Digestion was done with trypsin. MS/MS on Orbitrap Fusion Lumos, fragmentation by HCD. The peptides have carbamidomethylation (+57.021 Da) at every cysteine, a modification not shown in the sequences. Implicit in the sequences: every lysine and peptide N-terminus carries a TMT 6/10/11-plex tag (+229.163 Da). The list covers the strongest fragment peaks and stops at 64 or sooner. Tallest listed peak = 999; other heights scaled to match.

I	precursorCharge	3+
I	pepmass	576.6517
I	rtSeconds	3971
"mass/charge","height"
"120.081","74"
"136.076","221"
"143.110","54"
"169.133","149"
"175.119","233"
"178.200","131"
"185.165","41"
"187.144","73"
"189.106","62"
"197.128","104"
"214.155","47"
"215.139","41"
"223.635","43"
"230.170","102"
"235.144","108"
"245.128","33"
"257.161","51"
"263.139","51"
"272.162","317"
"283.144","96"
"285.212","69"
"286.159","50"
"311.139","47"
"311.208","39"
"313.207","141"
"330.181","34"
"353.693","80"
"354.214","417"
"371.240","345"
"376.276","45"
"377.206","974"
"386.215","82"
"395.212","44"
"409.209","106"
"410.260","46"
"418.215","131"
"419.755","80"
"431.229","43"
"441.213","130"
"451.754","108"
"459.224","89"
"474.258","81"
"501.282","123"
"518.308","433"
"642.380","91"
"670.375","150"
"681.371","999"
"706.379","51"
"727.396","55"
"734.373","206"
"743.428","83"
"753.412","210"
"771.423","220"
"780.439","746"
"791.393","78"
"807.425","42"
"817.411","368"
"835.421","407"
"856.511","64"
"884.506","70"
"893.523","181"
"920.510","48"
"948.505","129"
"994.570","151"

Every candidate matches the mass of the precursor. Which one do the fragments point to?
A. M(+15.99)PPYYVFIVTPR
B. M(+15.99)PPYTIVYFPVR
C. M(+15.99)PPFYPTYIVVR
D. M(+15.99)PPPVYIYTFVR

It is B, M(+15.99)PPYTIVYFPVR. Matched b and y fragment ions: 5 for A, 12 for B, 3 for C and 3 for D.

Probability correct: 0.99
Peak annotations:
mz,ion
120.081,imm(F)
136.076,imm(Y)
169.133,internal-PV-CO
175.119,y1
187.144,internal-TI-CO
197.128,internal-PV
215.139,internal-TI
230.170,whole tag
235.144,internal-VY-CO
245.128,internal-FP
257.161,y2-NH3
263.139,internal-VY
283.144,internal-YF-CO
311.139,internal-YF
354.214,y3-NH3
371.240,y3
377.206,b1
410.260,b2-CH4SO
459.224,internal-PPYT
474.258,b2
501.282,y4-NH3
518.308,y4
670.375,b4-CH4SO
681.371,y5
706.379,a4
734.373,b4
771.423,b5-CH4SO
780.439,y6
807.425,a5
817.411,b5-H2O
835.421,b5
884.506,b6-CH4SO
893.523,y7
920.510,a6
948.505,b6
994.570,y8